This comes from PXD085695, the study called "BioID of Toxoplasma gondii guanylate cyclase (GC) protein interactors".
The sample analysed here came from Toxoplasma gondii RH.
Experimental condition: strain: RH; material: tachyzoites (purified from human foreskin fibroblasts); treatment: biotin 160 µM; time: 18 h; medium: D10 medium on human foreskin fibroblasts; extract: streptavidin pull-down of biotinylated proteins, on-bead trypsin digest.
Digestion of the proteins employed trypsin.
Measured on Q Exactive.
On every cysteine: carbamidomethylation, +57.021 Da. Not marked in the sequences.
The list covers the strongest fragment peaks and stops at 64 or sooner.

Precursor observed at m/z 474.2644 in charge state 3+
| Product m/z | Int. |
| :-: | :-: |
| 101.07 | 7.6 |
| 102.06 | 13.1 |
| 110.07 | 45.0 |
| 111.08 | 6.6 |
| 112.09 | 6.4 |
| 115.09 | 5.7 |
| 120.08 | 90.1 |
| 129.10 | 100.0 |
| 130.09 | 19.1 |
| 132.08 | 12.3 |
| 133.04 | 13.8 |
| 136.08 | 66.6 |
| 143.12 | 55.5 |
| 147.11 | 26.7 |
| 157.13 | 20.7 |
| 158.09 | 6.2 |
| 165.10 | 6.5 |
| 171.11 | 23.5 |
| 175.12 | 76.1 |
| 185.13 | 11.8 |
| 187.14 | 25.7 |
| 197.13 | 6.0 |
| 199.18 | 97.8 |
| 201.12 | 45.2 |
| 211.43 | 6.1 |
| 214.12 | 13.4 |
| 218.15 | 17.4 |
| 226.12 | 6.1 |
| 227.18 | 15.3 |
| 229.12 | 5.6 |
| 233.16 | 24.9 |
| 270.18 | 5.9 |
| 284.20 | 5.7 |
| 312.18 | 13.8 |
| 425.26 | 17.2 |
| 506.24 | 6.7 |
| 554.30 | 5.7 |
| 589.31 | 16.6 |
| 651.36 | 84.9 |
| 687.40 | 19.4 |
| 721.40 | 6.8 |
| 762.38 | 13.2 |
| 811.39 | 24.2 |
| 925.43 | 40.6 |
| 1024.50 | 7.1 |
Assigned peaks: 102.06 imm(E) | 110.07 imm(H) | 112.09 imm(R-NH3) | 133.04 imm(C(cam)) | 158.09 y1-NH3 | 175.12 y1 | 199.18 a2 | 227.18 b2 | 270.18 int GIV | 284.20 b3 | 312.18 y2 | 425.26 y3 | 554.30 y4 | 651.36 y5 | 811.39 y6 | 925.43 y7 | 1024.50 y8
Candidates:
  LIGIVNCPELHR: near certain
Mods: only the fixed ones; Cleavages seen: 10 of 11; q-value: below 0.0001; Protein match: HEAT repeat-containing protein (BN1205_037700, A0A0F7V611); Measured neutral mass: 1419.771 Da; Stretches of unproven order: none